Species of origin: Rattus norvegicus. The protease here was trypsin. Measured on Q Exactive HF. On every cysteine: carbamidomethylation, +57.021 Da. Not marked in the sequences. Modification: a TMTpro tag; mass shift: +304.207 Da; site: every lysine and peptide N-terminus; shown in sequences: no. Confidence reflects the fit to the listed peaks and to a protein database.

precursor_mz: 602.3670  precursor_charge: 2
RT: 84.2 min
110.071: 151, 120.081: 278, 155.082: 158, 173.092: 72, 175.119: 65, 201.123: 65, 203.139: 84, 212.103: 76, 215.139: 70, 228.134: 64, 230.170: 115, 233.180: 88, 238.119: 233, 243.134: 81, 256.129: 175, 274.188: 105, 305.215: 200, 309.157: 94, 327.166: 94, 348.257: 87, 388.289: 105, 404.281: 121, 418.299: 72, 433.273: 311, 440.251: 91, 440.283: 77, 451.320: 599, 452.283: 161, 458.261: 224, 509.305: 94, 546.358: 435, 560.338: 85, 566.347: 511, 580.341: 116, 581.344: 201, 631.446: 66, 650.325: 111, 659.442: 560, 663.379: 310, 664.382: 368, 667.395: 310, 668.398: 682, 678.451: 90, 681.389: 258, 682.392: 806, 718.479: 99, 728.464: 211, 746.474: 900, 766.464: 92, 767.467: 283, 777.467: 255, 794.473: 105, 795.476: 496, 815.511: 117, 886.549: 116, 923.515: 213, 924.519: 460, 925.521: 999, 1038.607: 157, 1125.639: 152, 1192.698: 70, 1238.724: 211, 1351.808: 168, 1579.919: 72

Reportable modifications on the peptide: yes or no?
None.

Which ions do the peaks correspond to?
203.14	y2+
458.26	y5+
433.27	b1+
546.36	b2+
659.44	b3+
746.47	b4+
440.25	y5-H2O+
728.46	b4-H2O+
631.45	a3+
718.48	a4+
238.12	internal PGT-H2O
256.13	internal PGT
327.17	internal PGTA
305.22	intact tag

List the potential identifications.
QLLSPGTAL
ID confidence: fairly high

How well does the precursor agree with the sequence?
The calculated m/z is 602.3670, so the error is -0.1 ppm.